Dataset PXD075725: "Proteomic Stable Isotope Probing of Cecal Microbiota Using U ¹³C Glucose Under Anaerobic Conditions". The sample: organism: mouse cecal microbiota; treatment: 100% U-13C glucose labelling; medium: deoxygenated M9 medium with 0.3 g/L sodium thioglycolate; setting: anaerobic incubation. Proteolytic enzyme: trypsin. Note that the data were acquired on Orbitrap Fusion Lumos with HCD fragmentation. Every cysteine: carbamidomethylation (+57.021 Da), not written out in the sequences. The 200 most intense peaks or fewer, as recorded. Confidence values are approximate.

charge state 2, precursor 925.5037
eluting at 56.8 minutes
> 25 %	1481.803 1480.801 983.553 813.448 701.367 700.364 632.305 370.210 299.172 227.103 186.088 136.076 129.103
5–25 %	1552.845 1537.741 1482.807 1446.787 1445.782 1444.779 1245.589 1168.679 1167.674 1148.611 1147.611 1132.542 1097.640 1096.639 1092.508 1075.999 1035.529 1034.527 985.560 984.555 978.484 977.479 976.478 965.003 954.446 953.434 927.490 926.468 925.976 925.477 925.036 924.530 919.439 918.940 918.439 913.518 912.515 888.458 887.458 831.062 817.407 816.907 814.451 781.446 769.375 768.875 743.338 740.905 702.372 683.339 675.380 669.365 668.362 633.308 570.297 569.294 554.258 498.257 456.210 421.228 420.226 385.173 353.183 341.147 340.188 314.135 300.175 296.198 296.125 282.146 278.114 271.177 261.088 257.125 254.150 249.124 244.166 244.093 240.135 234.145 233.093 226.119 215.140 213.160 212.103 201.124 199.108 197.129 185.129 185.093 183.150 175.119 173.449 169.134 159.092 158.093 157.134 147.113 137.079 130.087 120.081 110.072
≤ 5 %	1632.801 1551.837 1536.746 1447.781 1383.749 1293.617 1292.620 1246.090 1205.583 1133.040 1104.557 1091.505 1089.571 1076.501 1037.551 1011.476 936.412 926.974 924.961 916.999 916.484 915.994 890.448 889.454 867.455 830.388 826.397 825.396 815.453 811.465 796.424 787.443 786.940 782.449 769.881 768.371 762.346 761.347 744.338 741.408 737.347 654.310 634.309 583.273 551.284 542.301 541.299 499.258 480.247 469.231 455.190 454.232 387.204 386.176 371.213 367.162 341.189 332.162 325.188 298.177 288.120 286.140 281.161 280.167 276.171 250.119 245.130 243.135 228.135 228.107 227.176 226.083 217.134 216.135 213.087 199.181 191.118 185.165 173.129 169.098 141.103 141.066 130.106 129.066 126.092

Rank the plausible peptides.
NALAPSEAIAVIPNENVK (confidence 99%)

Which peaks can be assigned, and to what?
129.103: y1-H2O, 130.087: y1-NH3, 130.106: y1-H2O isotope, 147.113: y1, 158.093: a2, 186.088: b2, 271.177: a3, 281.161: b3-H2O, 282.146: b3-NH3, 288.120: internal SEA, 296.125: internal PSE-H2O, 299.172: b3, 300.175: b3 isotope, 314.135: internal PSE, 325.188: internal IPN, 341.147: internal PNE, 353.183: b4-NH3, 370.210: b4, 371.213: b4 isotope, 385.173: internal APSE, 386.176: internal APSE isotope, 454.232: internal IPNE, 455.190: internal PNEN, 498.257: internal PSEAI, 499.258: internal PSEAI isotope, 554.258: internal PNENV, 569.294: internal PSEAIA, 570.297: internal PSEAIA isotope, 683.339: b7, 700.364: y6, 701.367: y6 isotope, 702.372: y6 2nd isotope, 737.347: b8-NH3, 740.905: y14 2+, 741.408: y14 2+ isotope, 796.424: y7-NH3, 813.448: y7, 814.451: y7 isotope, 815.453: y7 2nd isotope, 867.455: b9, 912.515: y8, 913.518: y8 isotope, 916.999: prec-NH3 2+, 983.553: y9, 984.555: y9 isotope, 985.560: y9 2nd isotope, 1096.639: y10, 1097.640: y10 isotope, 1167.674: y11, 1168.679: y11 isotope, 1383.749: y13, 1480.801: y14, 1481.803: y14 isotope, 1482.807: y14 2nd isotope, 1551.837: y15, 1552.845: y15 isotope
Apparently also in the isolation window: EFKPTVIFPDTATNRL (2+), giving 675.380: y6, 887.458: y8, 1034.527: y9, 1147.611: y10, 1444.779: y13